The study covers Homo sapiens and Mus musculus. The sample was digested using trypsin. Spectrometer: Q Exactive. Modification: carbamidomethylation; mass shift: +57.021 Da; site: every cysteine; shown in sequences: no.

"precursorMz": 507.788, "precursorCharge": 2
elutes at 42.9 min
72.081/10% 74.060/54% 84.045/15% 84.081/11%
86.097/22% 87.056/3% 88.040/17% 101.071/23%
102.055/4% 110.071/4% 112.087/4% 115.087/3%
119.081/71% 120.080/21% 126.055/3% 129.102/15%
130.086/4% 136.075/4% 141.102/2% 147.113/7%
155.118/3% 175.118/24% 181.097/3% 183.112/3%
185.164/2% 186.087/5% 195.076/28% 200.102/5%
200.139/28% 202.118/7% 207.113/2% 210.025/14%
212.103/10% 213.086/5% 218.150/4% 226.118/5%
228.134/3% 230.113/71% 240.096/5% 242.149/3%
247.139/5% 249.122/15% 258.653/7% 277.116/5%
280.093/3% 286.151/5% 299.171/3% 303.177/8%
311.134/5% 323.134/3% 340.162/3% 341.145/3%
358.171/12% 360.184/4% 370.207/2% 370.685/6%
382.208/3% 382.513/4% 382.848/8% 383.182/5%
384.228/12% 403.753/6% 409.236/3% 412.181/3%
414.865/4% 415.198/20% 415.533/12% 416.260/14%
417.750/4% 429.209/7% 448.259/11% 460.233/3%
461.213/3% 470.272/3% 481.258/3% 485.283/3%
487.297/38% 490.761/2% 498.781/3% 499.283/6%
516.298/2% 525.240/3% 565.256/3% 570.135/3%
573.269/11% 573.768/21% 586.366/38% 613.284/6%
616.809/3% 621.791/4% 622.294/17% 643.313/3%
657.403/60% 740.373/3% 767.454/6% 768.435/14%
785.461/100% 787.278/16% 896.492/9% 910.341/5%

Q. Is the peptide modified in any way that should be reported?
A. No reportable modification.

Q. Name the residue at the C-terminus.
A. Arginine (R)

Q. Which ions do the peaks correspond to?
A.
175.12	y1 +R
303.18	y2 +Q
416.26	y3 +L
487.30	y4 +A
586.37	y5 +V
657.40	y6 +A
785.46	y7 +Q
230.11	b2 +TQ
358.17	b3 +Q
429.21	b4 +A
286.15	y2-NH3
470.27	y4-NH3
768.44	y7-NH3
896.49	y8-NH3
212.10	b2-H2O
213.09	b2-NH3
340.16	b3-H2O
341.15	b3-NH3
412.18	b4-NH3
74.06	a1
202.12	a2
498.78	precursor-H2O++
200.10	int(QA)
242.15	int(LQ)
299.17	int(QAV)
370.21	int(QAVA)
72.08	imm. V
84.05	imm. Q-NH3
86.10	imm. L/I
101.07	imm. Q
112.09	imm. R-NH3

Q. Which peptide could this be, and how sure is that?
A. TQQAVALQR
Estimated confidence: firm

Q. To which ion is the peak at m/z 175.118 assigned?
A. m/z: 175.118 | Ion: y1 | Description: the last residue (R), charge 1+

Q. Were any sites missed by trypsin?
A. No site was missed.

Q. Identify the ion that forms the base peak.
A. That peak, m/z 785.461, is y7: the last 7 residues (QAVALQR), charge 1+.

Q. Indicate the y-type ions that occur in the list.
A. y1, y2, y3, y4, y5, y6 and y7.